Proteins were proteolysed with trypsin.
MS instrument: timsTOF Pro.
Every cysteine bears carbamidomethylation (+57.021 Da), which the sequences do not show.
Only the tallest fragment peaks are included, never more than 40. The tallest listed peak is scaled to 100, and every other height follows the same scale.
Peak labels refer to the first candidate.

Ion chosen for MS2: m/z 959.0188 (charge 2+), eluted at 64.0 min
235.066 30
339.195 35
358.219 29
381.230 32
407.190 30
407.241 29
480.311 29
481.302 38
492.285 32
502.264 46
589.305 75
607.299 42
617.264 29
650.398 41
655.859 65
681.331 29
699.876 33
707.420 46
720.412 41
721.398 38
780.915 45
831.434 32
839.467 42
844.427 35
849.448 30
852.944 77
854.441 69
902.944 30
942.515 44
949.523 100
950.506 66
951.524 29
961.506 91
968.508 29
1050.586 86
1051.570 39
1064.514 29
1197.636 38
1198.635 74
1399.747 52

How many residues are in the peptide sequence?
Number of residues: 18.

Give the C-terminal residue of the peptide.
Residue: lysine (K).

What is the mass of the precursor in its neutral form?
It is 1916.023 Da, since (m/z − 1.00728) × 2 gives that value.

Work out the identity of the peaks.
381.230 is y3, 650.398 is y6, 707.420 is y7, 949.523 is y9, 1050.586 is y10, 1197.636 is y11, 655.859 is y12^2, 780.915 is y14^2, 852.944 is y16^2, 607.299 is b6, 968.508 is b9, 844.427 is y16-NH3^2, 502.264 is b5-H2O, 589.305 is b6-H2O, 849.448 is b8-H2O, 950.506 is parent-NH3^2, 407.190 is internal-VGSY, 407.241 is internal-GLVH

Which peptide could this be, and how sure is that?
LVGSYSIFTNQGGLVHPK (99%)

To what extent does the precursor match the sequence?
+3.9 ppm, based on a calculated m/z of 959.0151.

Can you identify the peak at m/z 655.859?
m/z 655.859 represents y12^2, namely the last 12 residues (IFTNQGGLVHPK), charge 2+.

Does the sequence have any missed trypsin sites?
None present.